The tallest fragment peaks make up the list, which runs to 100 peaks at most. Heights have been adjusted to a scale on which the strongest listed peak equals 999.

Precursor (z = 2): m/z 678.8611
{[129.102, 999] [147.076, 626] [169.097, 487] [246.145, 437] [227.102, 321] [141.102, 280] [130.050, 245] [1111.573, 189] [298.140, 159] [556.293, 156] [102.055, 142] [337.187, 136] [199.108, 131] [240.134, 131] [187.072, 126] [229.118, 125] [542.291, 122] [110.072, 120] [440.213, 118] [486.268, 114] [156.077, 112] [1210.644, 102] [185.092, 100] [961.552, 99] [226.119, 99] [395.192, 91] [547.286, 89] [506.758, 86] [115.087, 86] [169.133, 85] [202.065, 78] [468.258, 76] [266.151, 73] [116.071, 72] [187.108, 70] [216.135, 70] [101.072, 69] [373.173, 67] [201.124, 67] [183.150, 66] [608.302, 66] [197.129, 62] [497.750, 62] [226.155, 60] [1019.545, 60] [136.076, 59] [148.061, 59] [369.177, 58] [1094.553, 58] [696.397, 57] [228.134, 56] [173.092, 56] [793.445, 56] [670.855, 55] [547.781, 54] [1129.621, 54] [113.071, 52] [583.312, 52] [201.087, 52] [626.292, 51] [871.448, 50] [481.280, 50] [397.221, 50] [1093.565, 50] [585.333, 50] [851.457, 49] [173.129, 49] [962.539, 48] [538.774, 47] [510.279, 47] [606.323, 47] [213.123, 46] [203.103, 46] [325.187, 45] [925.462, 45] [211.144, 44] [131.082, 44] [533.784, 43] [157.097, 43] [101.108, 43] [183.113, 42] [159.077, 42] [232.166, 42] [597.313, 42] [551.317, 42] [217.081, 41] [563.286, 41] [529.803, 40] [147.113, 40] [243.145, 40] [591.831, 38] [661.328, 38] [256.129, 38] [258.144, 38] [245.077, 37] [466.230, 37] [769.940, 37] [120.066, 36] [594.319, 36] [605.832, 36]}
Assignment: KNKDPLNDSVVQ
ID confidence: very high, 99%
Lower-ranked matches: none
Modified residues: none; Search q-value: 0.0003
Annotation: y1 (147.076), y2 (246.145), y6 (661.328), y8 (871.448), b2 (243.145), b4 (486.268), b5 (583.312), b6 (696.397), b8 (925.462), b9++ (506.758), b10 (1111.573), b10++ (556.293), b11 (1210.644), b11++ (605.832), y1-NH3 (130.050), y2-H2O (228.134), y2-NH3 (229.118), b2-NH3 (226.119), b4-H2O (468.258), b7-NH3++ (397.221), b9-H2O++ (497.750), b10-H2O (1093.565), b10-NH3 (1094.553), b10-H2O++ (547.286), b10-NH3++ (547.781), b11-NH3++ (597.313), a1 (101.108), PLN internal (325.187), DPLN internal (440.213), Q immonium (101.072)

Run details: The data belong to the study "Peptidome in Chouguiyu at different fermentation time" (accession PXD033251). The material is from Siniperca chuatsi. The sample: material: fermented fish (Chouguiyu); treatment: spontaneous fermentation; time: 8 days fermentation; extract: peptide extract (0.01 M HCl, ethanol deproteinised). Protease treatment was omitted before the peptides were measured. Fragmentation was carried out by HCD, with Q Exactive HF as the instrument.